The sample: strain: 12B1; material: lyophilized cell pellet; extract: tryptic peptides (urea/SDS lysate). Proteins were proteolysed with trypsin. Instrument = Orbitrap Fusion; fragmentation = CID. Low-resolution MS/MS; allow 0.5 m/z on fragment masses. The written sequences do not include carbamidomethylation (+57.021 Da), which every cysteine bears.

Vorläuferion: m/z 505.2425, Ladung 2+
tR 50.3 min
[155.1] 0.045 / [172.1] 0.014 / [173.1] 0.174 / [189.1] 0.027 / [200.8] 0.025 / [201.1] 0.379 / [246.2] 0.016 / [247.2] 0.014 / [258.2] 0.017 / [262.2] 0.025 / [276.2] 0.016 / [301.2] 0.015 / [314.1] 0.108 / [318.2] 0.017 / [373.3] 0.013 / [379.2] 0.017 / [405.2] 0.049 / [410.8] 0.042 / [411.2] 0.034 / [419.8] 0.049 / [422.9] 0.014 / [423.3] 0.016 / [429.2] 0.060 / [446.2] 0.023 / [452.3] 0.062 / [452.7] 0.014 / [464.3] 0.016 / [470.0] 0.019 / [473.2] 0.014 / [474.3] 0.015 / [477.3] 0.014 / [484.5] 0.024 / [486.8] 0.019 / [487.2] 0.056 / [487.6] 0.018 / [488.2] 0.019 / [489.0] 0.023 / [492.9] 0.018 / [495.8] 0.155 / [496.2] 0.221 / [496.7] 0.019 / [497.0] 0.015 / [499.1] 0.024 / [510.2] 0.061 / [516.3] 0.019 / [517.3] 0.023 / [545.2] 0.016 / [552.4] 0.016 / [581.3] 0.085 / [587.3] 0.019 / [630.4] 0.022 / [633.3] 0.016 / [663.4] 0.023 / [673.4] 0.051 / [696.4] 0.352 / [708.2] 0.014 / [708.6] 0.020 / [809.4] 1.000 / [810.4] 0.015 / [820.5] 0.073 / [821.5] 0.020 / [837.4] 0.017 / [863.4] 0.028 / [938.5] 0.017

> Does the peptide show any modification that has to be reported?
Modifications to report: none.

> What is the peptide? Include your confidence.
AELDASFEK, probability 0.99

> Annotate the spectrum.
y(4) at 510.2, y(5) at 581.3, y(6) at 696.4, y(7) at 809.4, b(2) at 201.1, b(3) at 314.1, b(4) at 429.2, b(8) at 863.4, b(4)-18 at 411.2, a(2) at 173.1, precursor-18^2 at 496.2, y(7) isotope at 810.4

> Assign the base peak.
m/z 809.4: y(7), the last 7 residues (LDASFEK), charge 1+.

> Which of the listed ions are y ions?
y4, y5, y6 and y7.

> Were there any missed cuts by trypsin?
Missed cleavages: none.

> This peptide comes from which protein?
Uncharacterized protein (AB1Y20_000244, A0AB34K4V7), residues 257 to 265.